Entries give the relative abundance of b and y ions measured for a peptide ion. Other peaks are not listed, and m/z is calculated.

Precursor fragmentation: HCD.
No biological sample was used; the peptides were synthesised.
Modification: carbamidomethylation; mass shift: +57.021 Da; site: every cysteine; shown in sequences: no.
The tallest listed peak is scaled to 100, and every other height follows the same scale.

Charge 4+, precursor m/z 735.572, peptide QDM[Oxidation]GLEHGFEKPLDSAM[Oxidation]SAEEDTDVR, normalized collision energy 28
<peaks>
175.119 | 18 <y1>
244.093 | 14 <b2>
274.187 | 67 <y2>
389.214 | 10 <y3>
391.128 | 6 <b3>
414.171 | 3 <b7(2+)>
490.262 | 24 <y4>
580.737 | 4 <b10(2+)>
584.743 | 7 <y10(2+)>
591.270 | 6 <b16(3+)>
605.289 | 48 <y5>
640.282 | 21 <b17(3+)>
644.785 | 5 <b11(2+)>
669.293 | 8 <b18(3+)>
734.332 | 66 <y6>
807.367 | 10 <b14(2+)>
850.883 | 5 <b15(2+)>
863.374 | 100 <y7>
886.401 | 29 <b16(2+)>
934.411 | 24 <y8>
959.919 | 17 <b17(2+)>
1003.435 | 17 <b18(2+)>
1021.443 | 31 <y9>
1103.475 | 8 <b20(2+)>
1160.468 | 12 <b10>
</peaks>

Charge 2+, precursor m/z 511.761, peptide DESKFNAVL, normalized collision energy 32
<peaks>
132.102 | 62 <y1>
231.170 | 14 <y2>
245.077 | 31 <b2>
332.109 | 4 <b3>
361.161 | 5 <b6(2+)>
396.680 | 5 <b7(2+)>
460.204 | 7 <b4>
607.272 | 9 <b5>
691.414 | 1 <y6>
721.315 | 27 <b6>
778.446 | 6 <y7>
792.352 | 100 <b7>
891.421 | 10 <b8>
</peaks>

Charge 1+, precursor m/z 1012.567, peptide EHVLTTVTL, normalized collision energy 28
<peaks>
267.109 | 41 <b2>
366.177 | 100 <b3>
479.261 | 46 <b4>
580.309 | 27 <b5>
681.357 | 36 <b6>
780.425 | 52 <b7>
881.473 | 18 <b8>
</peaks>